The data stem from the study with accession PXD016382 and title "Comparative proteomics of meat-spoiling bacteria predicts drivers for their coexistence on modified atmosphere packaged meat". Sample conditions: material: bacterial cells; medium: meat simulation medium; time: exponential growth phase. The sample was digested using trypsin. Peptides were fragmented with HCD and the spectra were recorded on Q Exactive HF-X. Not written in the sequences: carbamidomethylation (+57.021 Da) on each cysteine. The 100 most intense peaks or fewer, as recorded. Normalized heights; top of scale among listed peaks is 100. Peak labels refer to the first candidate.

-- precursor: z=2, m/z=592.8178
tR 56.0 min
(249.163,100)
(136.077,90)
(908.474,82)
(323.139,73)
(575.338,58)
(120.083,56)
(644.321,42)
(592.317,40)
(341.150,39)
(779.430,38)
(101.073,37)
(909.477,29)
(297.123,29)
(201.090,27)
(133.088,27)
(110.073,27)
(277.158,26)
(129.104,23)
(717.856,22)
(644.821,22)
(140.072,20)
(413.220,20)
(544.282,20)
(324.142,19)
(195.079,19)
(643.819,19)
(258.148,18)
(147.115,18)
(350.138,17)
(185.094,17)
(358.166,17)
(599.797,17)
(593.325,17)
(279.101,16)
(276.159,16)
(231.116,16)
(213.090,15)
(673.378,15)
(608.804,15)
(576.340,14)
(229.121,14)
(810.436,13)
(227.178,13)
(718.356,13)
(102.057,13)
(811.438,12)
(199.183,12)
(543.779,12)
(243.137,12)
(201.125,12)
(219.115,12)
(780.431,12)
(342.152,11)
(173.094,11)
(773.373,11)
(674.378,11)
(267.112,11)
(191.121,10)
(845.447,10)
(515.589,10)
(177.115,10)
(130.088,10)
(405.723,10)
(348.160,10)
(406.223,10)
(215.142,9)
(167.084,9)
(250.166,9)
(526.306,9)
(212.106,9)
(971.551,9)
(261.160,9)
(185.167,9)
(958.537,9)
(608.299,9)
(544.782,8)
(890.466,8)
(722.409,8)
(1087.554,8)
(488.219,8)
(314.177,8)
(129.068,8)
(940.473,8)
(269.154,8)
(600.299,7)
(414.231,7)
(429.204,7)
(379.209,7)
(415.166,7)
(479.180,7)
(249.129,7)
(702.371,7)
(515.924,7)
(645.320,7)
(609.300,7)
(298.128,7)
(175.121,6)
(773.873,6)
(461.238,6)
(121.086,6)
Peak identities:
ion	m/z
imm(E)	102.057
imm(F)	120.083
imm(F) M+1	121.086
imm(Y)	136.077
y1	175.121
a2	249.163
a2 M+1	250.166
b2	277.158
y5	575.338
y5 M+1	576.340
y6	722.409
y7	779.430
y7 M+1	780.431
y8-H2O	890.466
y8	908.474
y8 M+1	909.477
Best candidate: YIEGFPVFGR, firm
PTMs: none
Formula: C58H81N13O14
Calculated monoisotopic mass: 1183.6026 Da
Precursor error: +15.6 ppm
Backbone bonds with an ion: 5 of 9
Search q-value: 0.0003
From protein: Two-component system activity regulator YycH (yycH, A0AAW9K5I2)
Protein's organism: Carnobacterium maltaromaticum
Precursor neutral mass: 1183.621 Da
Order taken from the database: Y1-I2, P6-G9